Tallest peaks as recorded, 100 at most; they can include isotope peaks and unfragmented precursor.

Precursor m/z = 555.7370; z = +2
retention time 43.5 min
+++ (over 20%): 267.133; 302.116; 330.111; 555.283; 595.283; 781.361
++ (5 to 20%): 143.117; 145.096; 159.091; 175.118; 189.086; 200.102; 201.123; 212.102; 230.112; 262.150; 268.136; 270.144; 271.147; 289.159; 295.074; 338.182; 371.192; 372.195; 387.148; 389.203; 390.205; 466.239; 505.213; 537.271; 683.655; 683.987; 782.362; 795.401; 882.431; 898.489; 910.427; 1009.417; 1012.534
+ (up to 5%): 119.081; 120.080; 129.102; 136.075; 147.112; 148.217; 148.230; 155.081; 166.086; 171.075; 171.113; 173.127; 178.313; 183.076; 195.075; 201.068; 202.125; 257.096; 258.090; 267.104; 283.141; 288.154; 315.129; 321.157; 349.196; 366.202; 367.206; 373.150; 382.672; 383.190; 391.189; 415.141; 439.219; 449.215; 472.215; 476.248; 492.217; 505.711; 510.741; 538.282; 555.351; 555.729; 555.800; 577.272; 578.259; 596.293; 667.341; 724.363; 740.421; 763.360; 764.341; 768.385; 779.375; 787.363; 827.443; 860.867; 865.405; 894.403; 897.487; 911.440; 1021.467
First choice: TC[Nethylmaleimide]WEQYR
Certainty: 0.99
Modified residues: N-ethylmaleimide on C2; Chemical formula: C49H67N13O15S; Theoretical neutral mass: 1109.4600 Da; Precursor error: -0.5 ppm; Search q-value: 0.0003
Ions assigned:
136.075: Y immonium
159.091: W immonium
175.118: y1
302.116: a2
321.157: y2-17
330.111: b2
338.182: y2
382.672: y5-17^2
387.148: int C[Nethylmaleimide]W-28
415.141: int C[Nethylmaleimide]W
449.215: y3-17
466.239: y3
505.213: y6^2
505.711: y6^2+i
577.272: y4-18
578.259: y4-17
595.283: y4
764.341: y5-17
781.361: y5
782.362: y5+i
1009.417: y6
Another precursor seems to contribute: AQDAWVYEK, charge 2, m/z 555.27; its peaks: y1 147.112, b2 200.102, b3 315.129, y3 439.219, y5 724.363, y6 795.401, y7 910.427

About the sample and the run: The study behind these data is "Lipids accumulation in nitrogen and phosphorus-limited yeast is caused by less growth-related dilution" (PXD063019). The study's record names Yarrowia lipolytica and Rhodotorula toruloides. Recorded for this sample: strain: IFO0880; material: cells; method: label-free data-dependent acquisition, Orbitrap Fusion Lumos. Proteolysis was carried out with trypsin. MS2 fragmentation method: HCD.